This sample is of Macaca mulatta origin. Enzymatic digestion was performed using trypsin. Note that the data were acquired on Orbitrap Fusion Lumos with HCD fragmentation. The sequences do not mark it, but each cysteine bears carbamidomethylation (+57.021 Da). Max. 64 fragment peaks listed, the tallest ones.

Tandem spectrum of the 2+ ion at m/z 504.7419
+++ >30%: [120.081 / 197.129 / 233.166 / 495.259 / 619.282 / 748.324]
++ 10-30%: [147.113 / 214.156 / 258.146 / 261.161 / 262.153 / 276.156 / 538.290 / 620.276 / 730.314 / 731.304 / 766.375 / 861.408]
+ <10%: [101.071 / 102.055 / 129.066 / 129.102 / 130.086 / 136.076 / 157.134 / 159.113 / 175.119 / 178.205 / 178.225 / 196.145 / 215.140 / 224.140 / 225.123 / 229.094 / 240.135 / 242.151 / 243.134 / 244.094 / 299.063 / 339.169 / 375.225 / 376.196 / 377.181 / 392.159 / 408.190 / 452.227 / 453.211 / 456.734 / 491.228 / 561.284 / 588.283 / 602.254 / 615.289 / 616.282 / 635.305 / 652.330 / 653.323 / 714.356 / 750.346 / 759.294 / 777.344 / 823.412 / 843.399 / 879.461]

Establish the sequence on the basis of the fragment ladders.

Converting the precursor at m/z 504.7419 (2+) to neutral mass gives 1007.469 Da.

y series, C-terminal end first, starting from the mass of water plus a proton (19.018):
y1 175.119: +156.101 = R
y2 262.153: +87.034 = S
y3 376.196: +114.043 = N
y5 619.282: +243.086 = tentatively D + Q, or E + N, or G + W, order unknown
y6 748.324: +129.042 = E
y7 861.408: +113.084 = L/I
Last y ion to whole peptide (MH+): 147.07 = F

These steps get as far as FLE[gap 243.086]NSR, leaving the gaps open. Read L as L or I.

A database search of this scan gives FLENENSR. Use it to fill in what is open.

NE accounts for the 243.086 gap (calc. 243.086).
The whole peptide comes to 1007.467 Da, against 1007.469 measured.

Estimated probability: 0.99
Annotated peaks:
Imm-E 102.055
Imm-F 120.081
y1 175.119
internal LE-CO 215.140
internal LE-H2O 225.123
a2 233.166
internal LE 243.134
internal EN 244.094
b2 261.161
y2 262.153
y3 376.196
y5-NH3 602.254
y5 619.282
b6-NH3 730.314
y6-NH3 731.304
y6 748.324
y7-H2O 843.399
y7 861.408
Likely interfering peptide: QINNYVEK (2+), giving y1 147.113, b2 242.151, y2 276.156, y3 375.225, y4 538.290, y5 652.330, y6 766.375, y7 879.461